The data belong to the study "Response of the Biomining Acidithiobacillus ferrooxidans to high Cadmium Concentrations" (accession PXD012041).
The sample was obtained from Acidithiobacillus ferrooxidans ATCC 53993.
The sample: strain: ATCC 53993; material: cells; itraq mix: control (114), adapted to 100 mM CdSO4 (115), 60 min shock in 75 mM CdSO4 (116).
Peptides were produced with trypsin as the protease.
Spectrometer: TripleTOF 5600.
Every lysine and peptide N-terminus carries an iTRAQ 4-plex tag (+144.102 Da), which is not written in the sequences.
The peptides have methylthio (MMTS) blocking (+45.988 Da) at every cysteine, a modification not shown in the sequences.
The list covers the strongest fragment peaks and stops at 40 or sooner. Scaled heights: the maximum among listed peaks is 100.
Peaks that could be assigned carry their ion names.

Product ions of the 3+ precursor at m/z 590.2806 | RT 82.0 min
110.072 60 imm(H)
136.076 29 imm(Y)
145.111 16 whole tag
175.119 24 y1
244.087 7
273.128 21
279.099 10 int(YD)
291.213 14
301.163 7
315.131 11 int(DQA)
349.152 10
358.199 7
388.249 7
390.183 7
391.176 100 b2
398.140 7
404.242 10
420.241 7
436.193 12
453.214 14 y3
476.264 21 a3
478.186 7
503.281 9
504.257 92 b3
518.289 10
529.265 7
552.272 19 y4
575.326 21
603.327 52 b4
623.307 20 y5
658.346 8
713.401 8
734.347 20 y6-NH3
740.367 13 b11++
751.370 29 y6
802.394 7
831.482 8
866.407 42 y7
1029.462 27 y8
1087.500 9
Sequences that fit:
#1 MDLVHYDQAVYDR | 0.99
Chemical formula: C75[13C]3H117N20[15N]O24S
Cleavages seen: 11 of 12
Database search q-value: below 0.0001
Neutral mass: 1767.820 Da
Order taken from the database: M1-D2